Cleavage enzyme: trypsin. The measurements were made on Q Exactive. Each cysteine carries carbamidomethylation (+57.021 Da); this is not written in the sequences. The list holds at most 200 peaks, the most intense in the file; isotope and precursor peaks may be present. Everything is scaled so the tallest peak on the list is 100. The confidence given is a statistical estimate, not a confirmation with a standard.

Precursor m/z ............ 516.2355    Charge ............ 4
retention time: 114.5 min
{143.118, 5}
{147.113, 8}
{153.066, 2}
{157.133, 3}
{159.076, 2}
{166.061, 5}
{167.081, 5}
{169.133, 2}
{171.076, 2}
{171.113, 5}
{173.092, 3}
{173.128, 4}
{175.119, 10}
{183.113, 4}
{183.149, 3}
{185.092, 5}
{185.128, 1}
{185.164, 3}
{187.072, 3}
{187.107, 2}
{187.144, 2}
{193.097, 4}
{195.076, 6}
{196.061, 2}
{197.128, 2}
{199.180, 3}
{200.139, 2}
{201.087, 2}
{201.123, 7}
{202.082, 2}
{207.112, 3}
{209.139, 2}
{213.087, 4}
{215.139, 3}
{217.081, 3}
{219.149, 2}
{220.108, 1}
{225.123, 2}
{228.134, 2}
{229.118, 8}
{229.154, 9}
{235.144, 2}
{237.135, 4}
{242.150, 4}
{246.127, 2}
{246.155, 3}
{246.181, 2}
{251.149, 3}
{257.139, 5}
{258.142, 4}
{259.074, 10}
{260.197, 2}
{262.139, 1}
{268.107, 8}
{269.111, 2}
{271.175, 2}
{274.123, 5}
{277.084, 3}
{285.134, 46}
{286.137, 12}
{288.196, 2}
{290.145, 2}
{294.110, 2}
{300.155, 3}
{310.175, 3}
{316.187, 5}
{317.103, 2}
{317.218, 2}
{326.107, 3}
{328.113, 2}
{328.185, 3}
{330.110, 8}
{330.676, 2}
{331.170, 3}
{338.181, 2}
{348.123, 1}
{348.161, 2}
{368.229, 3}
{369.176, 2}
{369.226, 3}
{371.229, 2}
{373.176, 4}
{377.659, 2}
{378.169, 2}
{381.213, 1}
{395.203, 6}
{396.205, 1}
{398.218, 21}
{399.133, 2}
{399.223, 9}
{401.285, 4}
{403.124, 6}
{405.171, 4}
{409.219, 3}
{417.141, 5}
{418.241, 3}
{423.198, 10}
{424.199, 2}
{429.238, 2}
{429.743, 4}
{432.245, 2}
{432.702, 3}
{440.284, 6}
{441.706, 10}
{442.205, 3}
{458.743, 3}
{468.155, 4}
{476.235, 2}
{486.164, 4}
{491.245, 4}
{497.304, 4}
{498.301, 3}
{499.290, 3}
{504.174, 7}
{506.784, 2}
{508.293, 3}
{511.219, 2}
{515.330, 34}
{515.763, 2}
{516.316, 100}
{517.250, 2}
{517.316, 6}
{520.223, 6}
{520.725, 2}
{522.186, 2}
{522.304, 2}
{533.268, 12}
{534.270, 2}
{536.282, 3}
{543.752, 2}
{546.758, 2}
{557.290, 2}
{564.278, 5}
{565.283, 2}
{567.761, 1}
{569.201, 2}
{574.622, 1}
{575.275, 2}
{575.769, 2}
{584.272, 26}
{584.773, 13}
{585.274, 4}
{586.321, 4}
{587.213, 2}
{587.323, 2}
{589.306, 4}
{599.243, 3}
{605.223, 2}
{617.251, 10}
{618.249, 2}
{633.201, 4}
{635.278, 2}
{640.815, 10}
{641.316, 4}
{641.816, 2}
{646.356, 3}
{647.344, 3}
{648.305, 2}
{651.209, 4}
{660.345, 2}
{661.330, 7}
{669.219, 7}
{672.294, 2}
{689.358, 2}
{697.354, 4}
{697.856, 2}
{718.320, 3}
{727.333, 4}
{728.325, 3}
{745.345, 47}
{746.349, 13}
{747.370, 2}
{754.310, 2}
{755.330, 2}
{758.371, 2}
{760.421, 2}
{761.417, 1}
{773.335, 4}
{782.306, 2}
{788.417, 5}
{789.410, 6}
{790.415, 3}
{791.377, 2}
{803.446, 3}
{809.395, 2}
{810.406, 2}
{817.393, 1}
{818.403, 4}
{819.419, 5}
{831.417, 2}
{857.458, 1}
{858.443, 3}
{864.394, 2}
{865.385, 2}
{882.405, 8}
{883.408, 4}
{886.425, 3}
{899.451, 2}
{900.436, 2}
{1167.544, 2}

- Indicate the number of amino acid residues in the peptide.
  The peptide has 18 residues.

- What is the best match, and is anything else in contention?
  EM[Oxidation]ASSM[Oxidation]LIGEVHPDDRDK
Est. probability: 99%

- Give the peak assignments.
  147.113 [y1], 213.087 [b2-64], 259.074 [b2-18], 262.139 [y2], 277.084 [b2], 286.137 [internal GEV], 300.155 [internal IGE], 328.113 [internal PDD], 330.110 [b3-18], 348.123 [b3], 348.161 [internal SM[Oxidation]L], 373.176 [y6(2+)], 399.223 [internal IGEV], 417.141 [b4-18], 418.241 [y3], 423.198 [internal GEVH], 424.199 [internal GEVH+i], 432.702 [y7-18(2+)], 441.706 [y7(2+)], 442.205 [y7(2+)+i], 491.245 [y8(2+)], 504.174 [b5-18], 522.186 [b5], 533.268 [y4], 534.270 [y4+i], 546.758 [y9-18(2+)], 584.272 [y10(2+)], 584.773 [y10(2+)+i], 585.274 [y10(2+)+2i], 599.243 [internal PDDRD], 605.223 [b6-64], 640.815 [y11(2+)], 641.316 [y11(2+)+i], 641.816 [y11(2+)+2i], 651.209 [b6-18], 669.219 [b6], 697.354 [y12(2+)], 697.856 [y12(2+)+i], 727.333 [y6-18], 728.325 [y6-17], 745.345 [y6], 746.349 [y6+i], 754.310 [a7], 782.306 [b7], 864.394 [y7-18], 865.385 [y7-17], 882.405 [y7], 883.408 [y7+i], 1167.544 [y10]

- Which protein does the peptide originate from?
  Cytochrome b5 (cyb5a, Q7T341), residues 76 to 93.

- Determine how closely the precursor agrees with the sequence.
  Calculation gives m/z 516.2359, hence an error of -0.7 ppm.

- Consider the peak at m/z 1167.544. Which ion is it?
  Peak at m/z 1167.544, assigned y10: the last 10 residues (GEVHPDDRDK), charge 1+.

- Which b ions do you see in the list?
  b2, b3, b5, b6 and b7.